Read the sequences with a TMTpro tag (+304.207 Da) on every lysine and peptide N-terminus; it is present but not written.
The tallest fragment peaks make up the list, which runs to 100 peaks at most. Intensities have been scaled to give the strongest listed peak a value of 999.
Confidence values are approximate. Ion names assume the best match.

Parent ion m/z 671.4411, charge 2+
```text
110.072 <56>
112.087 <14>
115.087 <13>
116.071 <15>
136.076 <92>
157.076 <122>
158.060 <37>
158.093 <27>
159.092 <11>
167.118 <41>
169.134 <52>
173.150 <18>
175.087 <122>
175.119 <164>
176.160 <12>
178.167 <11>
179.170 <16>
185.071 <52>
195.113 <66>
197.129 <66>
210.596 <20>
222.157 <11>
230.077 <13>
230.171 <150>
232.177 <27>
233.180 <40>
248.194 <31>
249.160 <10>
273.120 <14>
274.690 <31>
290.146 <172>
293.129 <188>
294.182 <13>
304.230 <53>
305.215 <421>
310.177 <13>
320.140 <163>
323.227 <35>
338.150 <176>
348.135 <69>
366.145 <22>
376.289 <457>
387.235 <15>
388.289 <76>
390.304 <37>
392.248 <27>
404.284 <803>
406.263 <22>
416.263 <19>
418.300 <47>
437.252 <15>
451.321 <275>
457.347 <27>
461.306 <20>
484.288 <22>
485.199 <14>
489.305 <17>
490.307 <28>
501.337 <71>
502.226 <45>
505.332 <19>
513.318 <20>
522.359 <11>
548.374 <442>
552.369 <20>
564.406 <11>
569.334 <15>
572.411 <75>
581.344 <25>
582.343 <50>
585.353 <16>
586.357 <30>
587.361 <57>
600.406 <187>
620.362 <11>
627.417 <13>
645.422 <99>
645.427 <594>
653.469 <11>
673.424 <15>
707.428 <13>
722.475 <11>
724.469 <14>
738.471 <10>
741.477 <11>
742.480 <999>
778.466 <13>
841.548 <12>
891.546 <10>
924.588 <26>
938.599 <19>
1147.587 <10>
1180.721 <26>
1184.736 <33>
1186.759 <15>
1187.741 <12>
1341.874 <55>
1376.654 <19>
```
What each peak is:
- 742.480: y4
- 404.284: b1
- 645.427: y3
- 376.289: a1
- 548.374: y2
- 305.215: cleaved tag
- 451.321: y1
- 600.406: b3
- 572.411: a3
- 501.337: b2
- 195.113: int(PP)
- 197.129: int(PV)
- 1341.874: parent
- 169.134: int(PV-CO)
- 167.118: int(PP-CO)
- 938.599: y6
- 724.469: y4-H2O
- 627.417: y3-H2O
- 294.182: int(PVP)
- 841.548: y5
Putative peptide: VPVPPPK [good]
Modifications: only the fixed ones
Elemental formula: C52[13C]14H110N10[15N]4O14
Precursor error: -0.0 ppm
Cleavages seen: 6 of 6
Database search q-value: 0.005

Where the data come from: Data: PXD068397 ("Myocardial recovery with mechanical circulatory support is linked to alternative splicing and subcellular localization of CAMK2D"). Organism(s): Homo sapiens. Proteolysis: trypsin. Measurements were performed with Q Exactive HF-X as the instrument. The peak lists were processed by MaxQuant, which moves fragments of known charge to their 1+ m/z.